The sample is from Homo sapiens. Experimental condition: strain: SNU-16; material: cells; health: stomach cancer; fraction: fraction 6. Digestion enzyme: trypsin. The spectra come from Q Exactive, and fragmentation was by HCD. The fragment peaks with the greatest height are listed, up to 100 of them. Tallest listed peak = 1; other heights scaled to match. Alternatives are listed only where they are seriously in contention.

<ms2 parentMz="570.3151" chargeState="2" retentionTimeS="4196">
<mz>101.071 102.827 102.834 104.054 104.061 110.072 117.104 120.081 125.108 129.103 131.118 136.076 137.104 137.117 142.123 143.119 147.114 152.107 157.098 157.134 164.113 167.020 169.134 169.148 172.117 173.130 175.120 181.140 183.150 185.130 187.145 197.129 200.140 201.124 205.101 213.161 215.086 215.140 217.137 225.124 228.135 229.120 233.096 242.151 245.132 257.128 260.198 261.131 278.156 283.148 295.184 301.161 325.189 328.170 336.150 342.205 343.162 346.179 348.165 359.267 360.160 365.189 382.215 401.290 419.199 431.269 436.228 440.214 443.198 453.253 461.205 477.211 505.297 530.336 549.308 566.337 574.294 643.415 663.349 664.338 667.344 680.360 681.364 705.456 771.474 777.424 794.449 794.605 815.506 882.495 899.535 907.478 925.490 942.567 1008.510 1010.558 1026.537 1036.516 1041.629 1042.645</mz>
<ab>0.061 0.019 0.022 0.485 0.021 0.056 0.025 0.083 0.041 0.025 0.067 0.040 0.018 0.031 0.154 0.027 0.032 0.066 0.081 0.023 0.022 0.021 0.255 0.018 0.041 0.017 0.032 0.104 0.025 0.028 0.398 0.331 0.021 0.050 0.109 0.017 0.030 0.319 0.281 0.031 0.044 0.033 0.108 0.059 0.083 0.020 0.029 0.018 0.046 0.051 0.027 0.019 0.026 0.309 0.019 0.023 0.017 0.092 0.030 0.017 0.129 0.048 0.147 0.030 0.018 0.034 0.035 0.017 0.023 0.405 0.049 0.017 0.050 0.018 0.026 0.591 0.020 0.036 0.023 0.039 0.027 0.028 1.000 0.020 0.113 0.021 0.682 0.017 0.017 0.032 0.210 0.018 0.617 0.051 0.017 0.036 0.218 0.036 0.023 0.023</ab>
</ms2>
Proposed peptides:
#1 LTMLDIASNR[Label:13C(6)] [0.99]
Calculated mass: 1138.6112 Da
Intensity explained: 73%
From protein: Protein phosphatase 1 regulatory subunit 7 (PPP1R7, Q15435)
Location: 276-285
Taxon: Homo sapiens
Fragment matches: 681.364 [y6], 794.449 [y7], 925.490 [y8], 566.337 [y5], 104.054 [imm. M], 453.253 [y4], 187.145 [a2], 197.129 [b2-H2O], 215.140 [b2], 328.170 [b3-H2O], 217.137 [internal-ML-CO], 1026.537 [y9], 382.215 [y3], 360.160 [internal-MLD], 205.101 [internal-TM-CO], 233.096 [internal-TM], 181.140 [y1], 346.179 [b3], 245.132 [internal-ML], 201.124 [internal-LD-CO], 461.205 [internal-TMLD], 365.189 [y3-NH3], 278.156 [y2-NH3], 664.338 [y6-NH3], 436.228 [y4-NH3], 229.120 [internal-LD], 215.086 [internal-TM-H2O], 185.130 [internal-IA], 295.184 [y2], 549.308 [y5-NH3], 157.134 [internal-IA-CO], 342.205 [internal-LDI], 663.349 [y6-H2O], 164.113 [y1-NH3], 777.424 [y7-NH3], 574.294 [b5], 907.478 [y8-H2O]